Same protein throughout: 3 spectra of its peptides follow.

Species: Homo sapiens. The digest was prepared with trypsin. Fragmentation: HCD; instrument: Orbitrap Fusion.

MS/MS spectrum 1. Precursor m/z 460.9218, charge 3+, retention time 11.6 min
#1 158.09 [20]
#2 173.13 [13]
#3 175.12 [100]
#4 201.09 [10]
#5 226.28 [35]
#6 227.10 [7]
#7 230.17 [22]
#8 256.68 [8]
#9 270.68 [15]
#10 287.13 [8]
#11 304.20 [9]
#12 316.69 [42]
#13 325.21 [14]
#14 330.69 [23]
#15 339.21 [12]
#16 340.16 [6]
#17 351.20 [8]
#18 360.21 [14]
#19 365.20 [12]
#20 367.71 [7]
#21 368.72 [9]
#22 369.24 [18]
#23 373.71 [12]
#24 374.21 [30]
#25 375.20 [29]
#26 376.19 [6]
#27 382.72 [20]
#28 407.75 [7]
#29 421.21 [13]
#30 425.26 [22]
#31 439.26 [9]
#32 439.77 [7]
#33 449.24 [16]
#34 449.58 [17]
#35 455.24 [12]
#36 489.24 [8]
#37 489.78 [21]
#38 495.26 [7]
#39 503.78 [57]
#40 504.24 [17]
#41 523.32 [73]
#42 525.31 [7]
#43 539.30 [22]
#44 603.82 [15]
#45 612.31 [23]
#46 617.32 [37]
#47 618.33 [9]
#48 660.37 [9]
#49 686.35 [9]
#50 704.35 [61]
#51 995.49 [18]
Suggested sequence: (tmt)-RPGHSLEAER
Conf.: 99%
Identified fragments:
- y1, 175.12
- b3-NH3, 523.32
- y6, 704.35
- b7^2, 503.78
- y5, 617.32
- b5-NH3^2, 374.21
- y3, 375.20
- b4-NH3^2, 330.69
- whole tag, 230.17
- b8^2, 539.30
- b5^2, 382.72
- y1-NH3, 158.09
- y9, 995.49
- y4, 504.24
- b3^2, 270.68
- y7^2, 421.21
- precursor-NH3^3, 455.24
- b5-H2O^2, 373.71
- b4^2, 339.21
- int. EA, 201.09
- b6^2, 439.26
- b4-NH3, 660.37
- y9-H2O^2, 489.24
- y2-NH3, 287.13

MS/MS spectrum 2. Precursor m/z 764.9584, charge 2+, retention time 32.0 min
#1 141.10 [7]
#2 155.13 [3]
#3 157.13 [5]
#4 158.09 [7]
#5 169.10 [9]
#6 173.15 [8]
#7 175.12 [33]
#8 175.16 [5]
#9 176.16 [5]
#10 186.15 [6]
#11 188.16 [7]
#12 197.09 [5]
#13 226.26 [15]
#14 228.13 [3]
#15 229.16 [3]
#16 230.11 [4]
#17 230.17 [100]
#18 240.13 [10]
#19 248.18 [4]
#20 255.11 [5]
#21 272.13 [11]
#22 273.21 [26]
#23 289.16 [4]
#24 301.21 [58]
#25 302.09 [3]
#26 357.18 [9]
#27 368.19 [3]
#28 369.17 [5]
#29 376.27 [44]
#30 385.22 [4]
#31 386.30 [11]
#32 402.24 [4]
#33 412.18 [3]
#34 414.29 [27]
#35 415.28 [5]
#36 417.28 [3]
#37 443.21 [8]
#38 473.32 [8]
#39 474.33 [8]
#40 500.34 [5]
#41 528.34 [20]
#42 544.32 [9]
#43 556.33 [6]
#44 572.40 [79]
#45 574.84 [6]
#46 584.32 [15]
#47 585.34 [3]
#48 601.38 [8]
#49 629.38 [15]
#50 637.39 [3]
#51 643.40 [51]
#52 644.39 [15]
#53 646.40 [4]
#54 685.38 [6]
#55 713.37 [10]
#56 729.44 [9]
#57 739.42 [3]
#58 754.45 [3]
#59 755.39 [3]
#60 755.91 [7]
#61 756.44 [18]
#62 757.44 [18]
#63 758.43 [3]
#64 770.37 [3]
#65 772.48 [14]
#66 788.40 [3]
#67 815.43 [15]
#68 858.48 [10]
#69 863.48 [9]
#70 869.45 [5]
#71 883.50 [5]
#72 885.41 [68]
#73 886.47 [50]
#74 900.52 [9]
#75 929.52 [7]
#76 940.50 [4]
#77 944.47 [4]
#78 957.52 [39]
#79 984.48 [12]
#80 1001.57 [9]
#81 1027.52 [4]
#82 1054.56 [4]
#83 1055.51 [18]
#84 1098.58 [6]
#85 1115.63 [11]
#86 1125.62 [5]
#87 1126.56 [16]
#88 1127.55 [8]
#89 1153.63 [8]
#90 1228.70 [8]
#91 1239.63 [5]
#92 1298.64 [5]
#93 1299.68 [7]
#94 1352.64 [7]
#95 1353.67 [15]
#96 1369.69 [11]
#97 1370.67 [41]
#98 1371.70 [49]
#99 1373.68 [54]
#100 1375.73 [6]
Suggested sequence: (tmt)-AINTQEAPVK(tmt)
Conf.: 99%
Identified fragments:
- whole tag, 230.17
- y3, 572.40
- b1, 301.21
- b6, 886.47
- y1, 376.27
- b7, 957.52
- b2, 414.29
- a1, 273.21
- b5, 757.44
- precursor-NH3^2, 756.44
- b4, 629.38
- y5, 772.48
- a2, 386.30
- y8, 1115.63
- a6, 858.48
- y7, 1001.57
- a5, 729.44
- a4, 601.38
- y9, 1228.70
- b9, 1153.63
- a7, 929.52
- b6-NH3, 869.45
- y6-NH3, 883.50
- a3, 500.34
- b7-NH3, 940.50
- b8, 1054.56
- b5-H2O, 739.42

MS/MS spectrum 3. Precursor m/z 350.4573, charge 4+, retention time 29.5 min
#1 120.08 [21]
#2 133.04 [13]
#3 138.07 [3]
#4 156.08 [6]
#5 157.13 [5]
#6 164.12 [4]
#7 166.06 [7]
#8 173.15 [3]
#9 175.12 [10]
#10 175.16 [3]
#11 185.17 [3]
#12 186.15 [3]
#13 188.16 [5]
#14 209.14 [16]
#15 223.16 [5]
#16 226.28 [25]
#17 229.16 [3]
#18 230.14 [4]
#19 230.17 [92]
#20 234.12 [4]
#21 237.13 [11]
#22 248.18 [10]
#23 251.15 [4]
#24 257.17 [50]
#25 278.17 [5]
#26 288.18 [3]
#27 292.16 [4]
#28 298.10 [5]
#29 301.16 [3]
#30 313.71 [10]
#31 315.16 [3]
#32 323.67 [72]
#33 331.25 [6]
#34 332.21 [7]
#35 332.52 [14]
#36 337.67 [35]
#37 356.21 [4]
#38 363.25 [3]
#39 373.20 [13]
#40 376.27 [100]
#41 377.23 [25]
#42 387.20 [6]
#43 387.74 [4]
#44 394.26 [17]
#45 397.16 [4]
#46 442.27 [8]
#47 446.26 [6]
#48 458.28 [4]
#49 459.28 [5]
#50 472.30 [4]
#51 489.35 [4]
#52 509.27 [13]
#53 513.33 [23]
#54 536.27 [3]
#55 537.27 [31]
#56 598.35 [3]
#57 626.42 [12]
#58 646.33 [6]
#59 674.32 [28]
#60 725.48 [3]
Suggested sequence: (tmt)-FC(cam)HVLHK(tmt)
Conf.: 99%
Identified fragments:
- y1, 376.27
- whole tag, 230.17
- y2^2, 257.17
- b3^2, 337.67
- b2, 537.27
- b3, 674.32
- y2, 513.33
- imm(F), 120.08
- int. HV-CO, 209.14
- a2, 509.27
- imm(C(cam)), 133.04
- y3, 626.42
- int. HV, 237.13
- y3^2, 313.71
- a3, 646.33
- b4^2, 387.20
- int. C(cam)H, 298.10
- int. LH-CO, 223.16
- int. LH, 251.15
- int. C(cam)HV, 397.16
- y5^3, 288.18
- y4^2, 363.25
- y4, 725.48

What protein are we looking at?
Huntingtin-interacting protein 1-related protein (HIP1R, O75146).

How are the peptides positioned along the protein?
RPGHSLEAER (15-24), AINTQEAPVK (38-47), FCHVLHK (86-92).

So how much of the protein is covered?
27 of the 1068 residues, or 3%.